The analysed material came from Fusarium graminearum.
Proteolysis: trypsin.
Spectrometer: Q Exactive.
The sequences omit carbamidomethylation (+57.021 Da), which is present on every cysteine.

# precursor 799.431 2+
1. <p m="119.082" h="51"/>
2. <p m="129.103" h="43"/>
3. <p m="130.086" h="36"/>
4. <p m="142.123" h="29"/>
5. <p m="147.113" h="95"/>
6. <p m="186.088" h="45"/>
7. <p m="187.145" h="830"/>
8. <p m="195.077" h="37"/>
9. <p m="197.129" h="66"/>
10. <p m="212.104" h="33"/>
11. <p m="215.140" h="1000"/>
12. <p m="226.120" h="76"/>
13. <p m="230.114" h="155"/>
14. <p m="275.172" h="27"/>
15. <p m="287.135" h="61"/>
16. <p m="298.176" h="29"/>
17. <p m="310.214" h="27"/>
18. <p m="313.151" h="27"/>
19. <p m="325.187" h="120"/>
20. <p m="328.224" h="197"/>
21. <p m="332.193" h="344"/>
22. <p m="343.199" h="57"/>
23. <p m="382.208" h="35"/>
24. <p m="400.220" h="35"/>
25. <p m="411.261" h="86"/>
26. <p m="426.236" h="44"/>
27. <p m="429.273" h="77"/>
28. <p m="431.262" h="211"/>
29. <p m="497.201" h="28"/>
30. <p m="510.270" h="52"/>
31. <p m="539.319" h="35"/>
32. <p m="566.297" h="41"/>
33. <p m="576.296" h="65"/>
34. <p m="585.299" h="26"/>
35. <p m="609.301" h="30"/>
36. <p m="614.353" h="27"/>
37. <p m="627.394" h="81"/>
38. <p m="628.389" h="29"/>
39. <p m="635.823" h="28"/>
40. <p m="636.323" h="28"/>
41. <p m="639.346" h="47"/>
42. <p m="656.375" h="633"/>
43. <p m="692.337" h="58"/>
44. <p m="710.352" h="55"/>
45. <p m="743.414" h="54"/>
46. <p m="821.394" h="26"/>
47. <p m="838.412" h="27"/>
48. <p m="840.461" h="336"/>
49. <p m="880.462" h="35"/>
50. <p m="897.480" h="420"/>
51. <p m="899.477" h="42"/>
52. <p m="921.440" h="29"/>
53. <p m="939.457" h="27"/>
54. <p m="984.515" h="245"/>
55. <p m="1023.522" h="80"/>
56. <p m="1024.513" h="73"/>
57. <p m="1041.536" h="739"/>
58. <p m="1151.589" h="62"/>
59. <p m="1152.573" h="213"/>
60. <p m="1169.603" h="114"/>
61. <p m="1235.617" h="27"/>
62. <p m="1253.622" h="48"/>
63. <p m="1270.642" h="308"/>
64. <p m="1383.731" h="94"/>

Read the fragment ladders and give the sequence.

In neutral form, the 2+ precursor at m/z 799.431 has a mass of 1596.847 Da.

y ladder as read from the C-terminus, with water plus a proton (19.018) as the base:
y1 147.113: +128.095 = K
y2 275.172: +128.059 = Q
y3 332.193: +57.021 = G
y4 431.262: +99.069 = V
y6 656.375: +225.113 = tentatively P + Q, order unknown
y7 743.414: +87.039 = S
y8 840.461: +97.047 = P
y9 897.480: +57.019 = G
y10 984.515: +87.035 = S
y11 1041.536: +57.021 = G
y12 1169.603: +128.067 = Q
y13 1270.642: +101.039 = T
y14 1383.731: +113.089 = L/I
Difference between MH+ and the last y ion: 214.12 = tentatively L/I + T, order unknown

Here is the b series, read from the N-terminus and starting from a proton (1.007):
b2 215.140: +214.133 = tentatively L/I + T, order unknown
b3 328.224: +113.084 = L/I
b4 429.273: +101.049 = T
b6 614.353: +185.080 = tentatively A + N, or G + Q, order unknown

These singly charged ions give only part of the sequence: {214.133}LTQGSGPS{225.113}VGQK. L = Leu or Ile.

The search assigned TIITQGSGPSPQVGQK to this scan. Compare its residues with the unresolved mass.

214.133: TI, 214.132 by calculation
225.113: PQ, 225.111 by calculation
Peptide mass: 1596.847 Da (calculated).

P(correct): 0.99
Ion assignments: 129.10 = y1-H2O | 130.09 = y1-NH3 | 147.11 = y1 | 186.09 = QG internal | 187.15 = a2 | 197.13 = b2-H2O | 212.10 = TQ-H2O internal | 215.14 = b2 | 226.12 = PQ internal | 230.11 = TQ internal | 275.17 = y2 | 287.14 = TQG internal | 310.21 = b3-H2O | 313.15 = SPQ internal | 325.19 = PQV internal | 328.22 = b3 | 332.19 = y3 | 343.20 = ITQ internal | 382.21 = PQVG internal | 400.22 = ITQG internal | 411.26 = b4-H2O | 429.27 = b4 | 431.26 = y4 | 510.27 = PQVGQ internal | 539.32 = b5-H2O | 566.30 = PSPQVG internal | 576.30 = y12-H2O²⁺ | 585.30 = y12²⁺ | 614.35 = b6 | 635.82 = y13²⁺ | 636.32 = y13²⁺+i | 639.35 = y6-NH3 | 656.38 = y6 | 743.41 = y7 | 840.46 = y8 | 880.46 = y9-NH3 | 897.48 = y9 | 984.52 = y10 | 1023.52 = y11-H2O | 1024.51 = y11-NH3 | 1041.54 = y11 | 1151.59 = y12-H2O | 1152.57 = y12-NH3 | 1169.60 = y12 | 1253.62 = y13-NH3 | 1270.64 = y13 | 1383.73 = y14